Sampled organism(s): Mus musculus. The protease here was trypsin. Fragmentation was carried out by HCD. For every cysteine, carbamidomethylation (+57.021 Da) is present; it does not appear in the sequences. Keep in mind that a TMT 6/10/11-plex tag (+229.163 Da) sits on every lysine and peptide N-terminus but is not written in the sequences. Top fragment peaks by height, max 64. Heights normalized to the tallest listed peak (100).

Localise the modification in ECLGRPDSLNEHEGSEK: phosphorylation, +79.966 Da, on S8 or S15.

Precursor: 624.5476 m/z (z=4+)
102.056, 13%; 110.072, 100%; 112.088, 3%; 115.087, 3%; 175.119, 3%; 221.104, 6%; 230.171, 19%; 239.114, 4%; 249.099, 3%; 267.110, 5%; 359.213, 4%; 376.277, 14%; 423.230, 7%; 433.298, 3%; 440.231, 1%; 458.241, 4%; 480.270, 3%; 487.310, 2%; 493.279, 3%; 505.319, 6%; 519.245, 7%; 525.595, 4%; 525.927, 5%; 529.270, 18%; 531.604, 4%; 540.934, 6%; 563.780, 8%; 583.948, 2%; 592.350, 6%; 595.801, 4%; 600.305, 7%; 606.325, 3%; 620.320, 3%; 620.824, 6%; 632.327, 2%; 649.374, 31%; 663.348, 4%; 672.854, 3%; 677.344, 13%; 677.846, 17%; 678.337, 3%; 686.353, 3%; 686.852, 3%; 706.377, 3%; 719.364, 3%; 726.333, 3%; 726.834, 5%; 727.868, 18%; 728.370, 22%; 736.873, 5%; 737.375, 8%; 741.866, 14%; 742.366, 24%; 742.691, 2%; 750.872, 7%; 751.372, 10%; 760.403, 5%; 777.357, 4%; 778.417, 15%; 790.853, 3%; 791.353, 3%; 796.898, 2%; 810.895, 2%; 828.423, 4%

The assignment to S8 agrees with y3 at 592.350, y4 at 649.374 and y5 at 778.417, while the assignment to S15 does not. Site = S8; peptide = ECLGRPDS(+79.97)LNEHEGSEK.

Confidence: 0.99
Peaks accounted for: 102.06: Imm-E, 110.07: Imm-H, 112.09: Imm-R-NH3, 230.17: cleaved tag, 239.11: int(EH-CO), 249.10: int(EH-H2O), 267.11: int(EH), 359.21: b1, 376.28: y1, 423.23: b5++, 458.24: y6++, 487.31: y2-H2O, 505.32: y2, 519.25: b2, 529.27: b7++, 563.78: b8-H3PO4++, 592.35: y3, 620.32: b9-H3PO4++, 632.33: b3, 649.37: y4, 677.34: b10-H3PO4++, 677.85: b10-H3PO4++ isotope, 726.33: b10++, 726.83: b10++ isotope, 741.87: b11-H3PO4++, 742.37: b11-H3PO4++ isotope, 760.40: y5-H2O, 778.42: y5, 790.85: b11++, 791.35: b11++ isotope, 828.42: b5-NH3